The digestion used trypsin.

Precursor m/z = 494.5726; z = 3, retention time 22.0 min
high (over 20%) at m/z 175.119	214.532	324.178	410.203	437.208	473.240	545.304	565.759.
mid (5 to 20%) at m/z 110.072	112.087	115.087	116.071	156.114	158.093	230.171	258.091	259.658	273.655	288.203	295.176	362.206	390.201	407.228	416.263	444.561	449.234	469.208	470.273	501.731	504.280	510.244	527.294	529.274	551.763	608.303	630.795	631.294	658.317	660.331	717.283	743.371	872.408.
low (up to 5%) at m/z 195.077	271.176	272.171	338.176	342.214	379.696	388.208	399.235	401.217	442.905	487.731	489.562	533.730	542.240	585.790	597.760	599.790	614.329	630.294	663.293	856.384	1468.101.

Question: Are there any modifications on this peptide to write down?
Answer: Yes. To be listed: a TMT 6/10/11-plex tag on the N-terminus, carbamidomethylation on C1 and oxidation on M4.

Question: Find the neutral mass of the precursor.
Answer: The calculation (m/z − 1.00728) × 3 returns 1480.696 Da.

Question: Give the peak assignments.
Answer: [(175.119, "y1 +R"), (288.203, "y2 +I"), (416.263, "y3 +Q"), (545.304, "y4 +E"), (660.331, "y5 +D"), (390.201, "b1 +[TMT6plex]-C[Carbamidomethyl]"), (273.655, "b2 2+ +R"), (338.176, "b3 2+ +E"), (469.208, "b5 2+ +M[Oxidation]D"), (533.730, "b6 2+ +E"), (597.760, "b7 2+ +Q"), (158.093, "y1-NH3"), (271.176, "y2-NH3"), (399.235, "y3-NH3"), (527.294, "y4-H2O"), (743.371, "y6-CH4SO"), (872.408, "y7-CH4SO"), (529.274, "b2-NH3"), (658.317, "b3-NH3"), (362.206, "a1"), (473.240, "parent-CH4SO 3+"), (112.087, "immonium R-NH3"), (230.171, "cleaved tag")]

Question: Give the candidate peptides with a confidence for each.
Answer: [TMT6plex]-C[Carbamidomethyl]REM[Oxidation]DEQIR
How sure: 0.99
Not ruled out: none

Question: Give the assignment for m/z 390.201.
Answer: That's b1 at m/z 390.201, in other words the first residue (C), charge 1+.